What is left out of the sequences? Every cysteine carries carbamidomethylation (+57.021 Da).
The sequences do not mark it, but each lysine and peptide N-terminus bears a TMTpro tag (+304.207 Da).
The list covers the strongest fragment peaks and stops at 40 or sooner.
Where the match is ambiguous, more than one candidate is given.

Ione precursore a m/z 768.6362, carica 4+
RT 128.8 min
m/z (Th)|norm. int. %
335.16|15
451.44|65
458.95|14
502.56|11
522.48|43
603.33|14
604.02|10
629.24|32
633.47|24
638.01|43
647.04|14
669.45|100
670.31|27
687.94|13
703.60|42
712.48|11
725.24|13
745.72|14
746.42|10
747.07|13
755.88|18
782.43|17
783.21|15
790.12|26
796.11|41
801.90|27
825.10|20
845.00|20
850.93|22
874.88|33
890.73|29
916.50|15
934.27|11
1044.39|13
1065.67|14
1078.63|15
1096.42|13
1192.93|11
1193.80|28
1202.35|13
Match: TINPWSDSSMSAEEFTDTVFAK
Reliability: 90%
Other contenders: -
Modifications: only the fixed ones; Share of listed intensity explained: 47%; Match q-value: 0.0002; Protein match: Guanylyl cyclase-activating protein 1 (Guca1a, P43081); Location: 121-142; Protein's organism: Mus musculus
Annotation:
y3 669.45
y1 451.44
y2 522.48
y13++ 890.73
y3 isotope 670.31
b3 633.47
y12++ 825.10
b11++ 755.88
b12-H2O++ 782.43
y17++ 1078.63
b5 916.50
b9++ 647.04
b11-H2O++ 747.07
b19++ 1202.35
y14++ 934.27
b4-H2O or b10++ 712.48

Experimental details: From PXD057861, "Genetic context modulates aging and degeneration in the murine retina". The sample comes from Mus musculus. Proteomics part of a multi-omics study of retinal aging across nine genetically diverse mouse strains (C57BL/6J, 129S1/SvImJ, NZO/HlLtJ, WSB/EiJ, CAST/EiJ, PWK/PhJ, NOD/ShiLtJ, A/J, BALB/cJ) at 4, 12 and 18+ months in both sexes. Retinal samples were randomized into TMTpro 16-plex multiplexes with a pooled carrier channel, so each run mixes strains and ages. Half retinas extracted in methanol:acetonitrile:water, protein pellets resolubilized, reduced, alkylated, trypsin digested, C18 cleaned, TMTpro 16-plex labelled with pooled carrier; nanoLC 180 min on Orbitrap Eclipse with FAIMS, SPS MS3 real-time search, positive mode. Sample details: material: retina; mixed conditions: nine mouse strains at 4, 12 and 18 months, both sexes, plus pooled carrier channel. Digested with trypsin. How were the spectra acquired? On Orbitrap Eclipse, using CID. Low-resolution MS/MS; allow 0.5 m/z on fragment masses.